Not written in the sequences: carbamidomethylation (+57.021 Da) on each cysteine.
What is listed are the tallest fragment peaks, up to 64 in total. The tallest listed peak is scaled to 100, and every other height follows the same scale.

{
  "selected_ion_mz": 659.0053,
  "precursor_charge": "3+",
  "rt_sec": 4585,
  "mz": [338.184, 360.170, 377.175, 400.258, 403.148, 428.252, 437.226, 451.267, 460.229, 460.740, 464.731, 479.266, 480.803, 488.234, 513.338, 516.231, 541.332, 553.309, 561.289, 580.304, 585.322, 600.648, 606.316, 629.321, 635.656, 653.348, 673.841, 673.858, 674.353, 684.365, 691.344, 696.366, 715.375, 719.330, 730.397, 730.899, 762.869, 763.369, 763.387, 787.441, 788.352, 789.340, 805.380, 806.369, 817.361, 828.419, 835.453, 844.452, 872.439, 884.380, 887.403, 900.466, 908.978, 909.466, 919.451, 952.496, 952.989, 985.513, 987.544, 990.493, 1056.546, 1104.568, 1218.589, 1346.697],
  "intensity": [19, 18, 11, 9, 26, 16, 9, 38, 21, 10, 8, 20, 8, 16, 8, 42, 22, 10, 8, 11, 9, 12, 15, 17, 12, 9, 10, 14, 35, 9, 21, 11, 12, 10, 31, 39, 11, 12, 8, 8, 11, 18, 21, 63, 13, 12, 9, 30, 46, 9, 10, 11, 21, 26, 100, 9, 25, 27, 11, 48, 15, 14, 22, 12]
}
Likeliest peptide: ASEDILKDIALN[Ammonia-loss]EELYR
Reliability: medium
Peak assignments: y2 (338.18); b4 (403.15); int KDIA (428.25); y3 (451.27); y7 2+ (460.23); a5 (488.23); b5 (516.23); y4 (580.30); b11 2+ (585.32); y15 3+ (606.32); b6 (629.32); y11 2+ (673.86); y5-H2O (691.34); y12 2+ (730.40); y12 2+ isotope (730.90); b14 2+ (762.87); b14 2+ isotope (763.37); y6-H2O (788.35); y6-NH3 (789.34); y6 (806.37); y14-H2O 2+ (835.45); y14 2+ (844.45); b8 (872.44); y15-NH3 2+ (900.47); y15 2+ (908.98); y7 (919.45); y16 2+ (952.50); b9 (985.51); y8 (990.49); b10 (1056.55); y10 (1218.59); y11 (1346.70)

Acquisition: Species of origin: Adineta vaga. Recorded for this sample: material: whole animal soluble protein extract. The proteins were cleaved with trypsin. MS instrument: timsTOF Pro.